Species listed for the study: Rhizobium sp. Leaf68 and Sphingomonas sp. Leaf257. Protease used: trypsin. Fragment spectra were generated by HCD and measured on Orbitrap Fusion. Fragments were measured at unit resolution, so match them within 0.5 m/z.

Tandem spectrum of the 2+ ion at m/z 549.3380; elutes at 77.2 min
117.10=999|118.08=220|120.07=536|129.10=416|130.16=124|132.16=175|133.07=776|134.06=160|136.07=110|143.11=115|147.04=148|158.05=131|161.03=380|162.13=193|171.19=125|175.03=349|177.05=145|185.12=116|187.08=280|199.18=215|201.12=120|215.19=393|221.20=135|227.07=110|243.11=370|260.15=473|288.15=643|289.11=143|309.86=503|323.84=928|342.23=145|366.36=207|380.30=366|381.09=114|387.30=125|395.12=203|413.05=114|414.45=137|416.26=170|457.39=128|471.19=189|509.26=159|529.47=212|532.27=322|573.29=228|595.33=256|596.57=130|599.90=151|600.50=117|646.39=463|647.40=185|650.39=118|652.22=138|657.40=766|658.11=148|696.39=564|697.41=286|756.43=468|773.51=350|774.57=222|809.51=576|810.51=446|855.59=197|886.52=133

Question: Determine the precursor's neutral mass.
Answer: That works out to 1096.661 Da: (m/z − 1.00728) × 2.

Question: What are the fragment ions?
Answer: {"y(1) +R": 175.03, "y(2) +L": 288.15, "y(4) +AG": 416.26, "y(6) +AL": 600.50, "y(7) +G": 657.40, "y(8) +V": 756.43, "y(9) +V": 855.59, "b(2) +EI": 243.11, "b(3) +V": 342.23, "y(1)-NH3": 158.05, "a(2)": 215.19}

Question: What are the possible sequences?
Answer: EIVVGALAGLR
Est. probability: 99%
Alternative assignments: nothing close

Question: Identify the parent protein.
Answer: Glycosyltransferase family 4 protein (N4G62_08280, A0ABU5LQ17, Sphingomonas sanguinis), residues 198 to 208.

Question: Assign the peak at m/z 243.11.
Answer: The signal at m/z 243.11 corresponds to b(2), namely the first 2 residues (EI), charge 1+.

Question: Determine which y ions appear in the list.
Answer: y1, y2, y4, y6, y7, y8 and y9.